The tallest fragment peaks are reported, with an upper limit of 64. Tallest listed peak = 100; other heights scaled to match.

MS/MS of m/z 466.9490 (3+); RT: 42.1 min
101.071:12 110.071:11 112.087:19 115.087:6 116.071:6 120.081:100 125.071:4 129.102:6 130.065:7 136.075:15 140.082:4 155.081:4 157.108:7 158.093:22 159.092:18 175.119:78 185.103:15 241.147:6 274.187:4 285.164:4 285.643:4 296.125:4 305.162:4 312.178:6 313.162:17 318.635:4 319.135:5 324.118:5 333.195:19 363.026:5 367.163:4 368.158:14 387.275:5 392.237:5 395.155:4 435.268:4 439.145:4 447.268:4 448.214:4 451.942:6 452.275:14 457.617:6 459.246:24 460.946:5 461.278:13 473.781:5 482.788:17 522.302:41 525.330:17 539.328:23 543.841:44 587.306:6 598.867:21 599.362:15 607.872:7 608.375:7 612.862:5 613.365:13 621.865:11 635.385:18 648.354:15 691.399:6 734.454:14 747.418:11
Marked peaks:
| m/z | ion |
|---|---|
| 175.119 | y1 |
| 435.268 | y3 |
| 522.302 | y4 |
| 635.385 | y5 |
| 734.454 | y6 |
| 543.841 | y9(2+) |
| 607.872 | y10(2+) |
| 185.103 | b1 |
| 313.162 | b2 |
| 333.195 | b5(2+) |
| 482.788 | b8(2+) |
| 539.328 | b9(2+) |
| 612.862 | b10(2+) |
| 158.093 | y1-NH3 |
| 305.162 | y2-NH3 |
| 598.867 | y10-H2O(2+) |
| 599.362 | y10-NH3(2+) |
| 648.354 | b5-NH3 |
| 747.418 | b6-NH3 |
| 473.781 | b8-H2O(2+) |
| 157.108 | a1 |
| 285.164 | a2 |
| 460.946 | prec-H2O(3+) |
| 461.278 | int(LSLF) |
| 101.071 | immonium Q |
| 112.087 | immonium R-NH3 |
| 120.081 | immonium F |
| 608.375 | y10(2+) iso1 |
Suggested sequence: [Formyl]-RQPVRVLSLFR
Estimated probability: 85%
Alternatives: other, 15%
Chemical formula: C63H107N21O15
Precursor mass error: -0.3 ppm
Share of listed intensity explained: 67%
Backbone bonds with an ion: 8 of 10
Protein: DNA (cytosine-5)-methyltransferase 3-like (Dnmt3l, Q9CWR8)
Location: 221-231
Taxon: Mus musculus
Neutral mass: 1397.825 Da

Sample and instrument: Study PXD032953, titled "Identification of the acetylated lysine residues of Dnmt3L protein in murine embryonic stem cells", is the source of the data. This one is from Mus musculus. FLAG-Dnmt3L immunoprecipitation from mouse ES cells; SDS-PAGE band near 50 kDa excised, reduced, alkylated, trypsin/LysC in-gel digest; nano-LC C18 200 min gradient; Q Exactive Plus DDA top 20, HCD. Sample details: strain: embryonic stem cells; material: FLAG immunoprecipitate, gel band near 50 kDa; extract: anti-FLAG immunoprecipitation, in-gel trypsin/LysC digest. Proteins were proteolysed with trypsin.